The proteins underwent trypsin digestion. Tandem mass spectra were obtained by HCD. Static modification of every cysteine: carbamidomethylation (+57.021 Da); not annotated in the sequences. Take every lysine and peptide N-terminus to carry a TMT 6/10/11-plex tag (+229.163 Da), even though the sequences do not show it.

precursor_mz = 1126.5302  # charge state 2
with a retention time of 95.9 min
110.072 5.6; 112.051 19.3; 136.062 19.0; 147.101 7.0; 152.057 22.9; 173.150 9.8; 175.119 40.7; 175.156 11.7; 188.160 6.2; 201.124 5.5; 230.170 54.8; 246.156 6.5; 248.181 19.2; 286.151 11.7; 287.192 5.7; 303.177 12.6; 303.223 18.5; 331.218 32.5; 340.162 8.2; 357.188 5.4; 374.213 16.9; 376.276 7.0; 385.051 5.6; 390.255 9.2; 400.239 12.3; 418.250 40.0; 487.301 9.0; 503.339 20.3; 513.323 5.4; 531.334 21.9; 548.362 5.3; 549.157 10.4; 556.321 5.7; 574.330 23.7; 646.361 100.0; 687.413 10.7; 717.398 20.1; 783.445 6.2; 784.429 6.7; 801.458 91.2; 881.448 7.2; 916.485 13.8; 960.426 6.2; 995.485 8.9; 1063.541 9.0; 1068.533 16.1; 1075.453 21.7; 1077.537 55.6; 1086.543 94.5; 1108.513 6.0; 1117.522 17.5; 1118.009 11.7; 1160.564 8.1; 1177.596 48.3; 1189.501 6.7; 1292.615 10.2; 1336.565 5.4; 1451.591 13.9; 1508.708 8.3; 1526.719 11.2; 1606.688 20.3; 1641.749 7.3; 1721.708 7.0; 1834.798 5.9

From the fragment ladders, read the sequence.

With a charge of 2+, the precursor at m/z 1126.5302 amounts to 2251.046 Da as a neutral molecule.

We read the y series from the C-terminus, starting from water plus a proton (19.018):
y1 175.119: +156.101 = R
y2 303.177: +128.058 = Q
y3 374.213: +71.036 = A
y4 487.301: +113.088 = L/I
y5 574.330: +87.029 = S
y6 687.413: +113.083 = L/I
y7 801.458: +114.045 = N
y8 916.485: +115.027 = D
y10 1177.596: +261.111 = possibly F + N (order not shown)
y11 1292.615: +115.019 = D
y? 1606.688: +314.073 = a gap, not read here
y? 1721.708: +115.020 = D
y? 1834.798: +113.090 = L/I
What is left from the last y ion to MH+: 417.26 = possibly S + T, after taking off the terminal +229.16 (order not shown)

Here is the b series, read from the N-terminus and starting from a proton (1.007):
b1 331.218: +330.211 = T with the terminal +229.16
b2 418.250: +87.032 = S
b3 531.334: +113.084 = L/I
b4 646.361: +115.027 = D
b5 717.398: +71.037 = A
b6 960.426: +243.028 = Y(+79.97)
b7 1075.453: +115.027 = D
b8 1189.501: +114.048 = N
b9 1336.565: +147.064 = F
b10 1451.591: +115.026 = D

For the matched peptide, TSIDAY[Phospho]DNFDNISLAQR, the calculated mass is 2251.036 Da. Note that the steps do not separate L from I.

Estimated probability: 99%
Identified fragments:
  175.119 y1
  303.177 y2
  374.213 y3
  487.301 y4
  574.330 y5
  687.413 y6
  801.458 y7
  916.485 y8
  1177.596 y10
  1292.615 y11
  1606.688 y13
  1721.708 y14
  1834.798 y15
  331.218 b1
  418.250 b2
  531.334 b3
  646.361 b4
  717.398 b5
  960.426 b6
  1075.453 b7
  1189.501 b8
  1336.565 b9
  1451.591 b10
  286.151 y2-NH3
  357.188 y3-NH3
  556.321 y5-H2O
  783.445 y7-H2O
  784.429 y7-NH3
  1160.564 y10-NH3
  400.239 b2-H2O
  513.323 b3-H2O
  303.223 a1
  390.255 a2
  503.339 a3
  1077.537 p-H3PO4^2+
  1117.522 p-H2O^2+
  1118.009 p-NH3^2+
  201.124 internal SI
  230.170 whole tag